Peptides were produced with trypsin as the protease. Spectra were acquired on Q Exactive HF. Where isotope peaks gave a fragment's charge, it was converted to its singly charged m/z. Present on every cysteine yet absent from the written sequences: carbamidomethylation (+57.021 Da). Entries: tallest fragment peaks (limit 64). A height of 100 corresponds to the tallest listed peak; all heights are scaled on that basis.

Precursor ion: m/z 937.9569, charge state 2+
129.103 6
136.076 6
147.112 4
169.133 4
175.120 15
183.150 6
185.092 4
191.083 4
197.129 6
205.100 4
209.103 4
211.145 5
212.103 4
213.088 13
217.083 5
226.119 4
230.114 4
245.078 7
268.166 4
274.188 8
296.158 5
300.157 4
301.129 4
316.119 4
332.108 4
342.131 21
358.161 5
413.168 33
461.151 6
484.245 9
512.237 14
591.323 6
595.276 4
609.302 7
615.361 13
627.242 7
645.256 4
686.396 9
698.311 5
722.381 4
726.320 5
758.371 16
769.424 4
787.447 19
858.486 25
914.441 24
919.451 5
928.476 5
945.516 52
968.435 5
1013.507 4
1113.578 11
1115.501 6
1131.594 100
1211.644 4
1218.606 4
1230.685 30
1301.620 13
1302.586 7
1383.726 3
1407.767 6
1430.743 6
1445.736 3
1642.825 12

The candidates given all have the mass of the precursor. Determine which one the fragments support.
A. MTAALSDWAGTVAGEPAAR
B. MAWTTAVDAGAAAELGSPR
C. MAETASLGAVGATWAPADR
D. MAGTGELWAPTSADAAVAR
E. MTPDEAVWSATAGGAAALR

E.

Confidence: near certain, 99%
Ion assignments: 175.120 y1, 185.092 PD-CO internal, 205.100 a2, 212.103 TAG-H2O internal, 213.088 PD internal, 217.083 DE-CO internal, 230.114 TAG internal, 245.078 DE internal, 300.157 EAV internal, 342.131 PDE internal, 413.168 PDEA internal, 512.237 PDEAV internal, 615.361 y7, 627.242 b6-H2O, 645.256 b6, 686.396 y8, 726.320 b7-H2O, 787.447 y9, 858.486 y10, 945.516 y11, 1113.578 y12-H2O, 1131.594 y12, 1430.743 y15, 1642.825 y17